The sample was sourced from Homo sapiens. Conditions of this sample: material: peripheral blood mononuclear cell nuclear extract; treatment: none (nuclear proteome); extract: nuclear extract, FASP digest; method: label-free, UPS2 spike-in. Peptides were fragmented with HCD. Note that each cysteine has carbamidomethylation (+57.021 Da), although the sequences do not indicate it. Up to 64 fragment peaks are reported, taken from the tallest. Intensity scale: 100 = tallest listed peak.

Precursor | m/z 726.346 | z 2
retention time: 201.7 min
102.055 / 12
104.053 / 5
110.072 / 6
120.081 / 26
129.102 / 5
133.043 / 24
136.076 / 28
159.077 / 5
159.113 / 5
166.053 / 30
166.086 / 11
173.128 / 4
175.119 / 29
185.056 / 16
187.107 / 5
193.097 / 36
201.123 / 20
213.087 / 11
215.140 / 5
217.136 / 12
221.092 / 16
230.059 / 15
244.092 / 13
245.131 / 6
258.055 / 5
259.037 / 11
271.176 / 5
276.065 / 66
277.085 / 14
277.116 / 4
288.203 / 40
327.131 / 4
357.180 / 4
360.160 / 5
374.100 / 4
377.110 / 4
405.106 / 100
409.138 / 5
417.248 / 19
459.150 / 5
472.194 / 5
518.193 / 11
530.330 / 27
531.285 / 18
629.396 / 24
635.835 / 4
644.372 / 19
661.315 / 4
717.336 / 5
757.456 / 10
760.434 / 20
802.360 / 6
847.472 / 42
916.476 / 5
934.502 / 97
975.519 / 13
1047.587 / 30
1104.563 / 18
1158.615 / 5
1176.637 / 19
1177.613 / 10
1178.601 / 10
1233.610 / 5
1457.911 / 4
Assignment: CDELSSMVLELR
Match probability: 0.99
Mods: only the fixed ones
Share of listed intensity explained: 58%
Bonds covered: 10 of 11
Source protein: Thrombospondin-1 (THBS1, P07996)
Fragment matches: y_1 +R 175.119; y_2 +L 288.203; y_3 +E 417.248; y_4 +L 530.330; y_5 +V 629.396; y_6 +M 760.434; y_7 +S 847.472; y_8 +S 934.502; y_9 +L 1047.587; y_10 +E 1176.637; b_2 +CD 276.065; b_3 +E 405.106; b_4 +L 518.193; y_2-NH3 271.176; y_10-H2O 1158.615; b_2-H2O 258.055; a_1 133.043; a_3 377.110; p-H2O++ 717.336; internal LS-CO 173.128; internal LS 201.123; E immonium 102.055; M immonium 104.053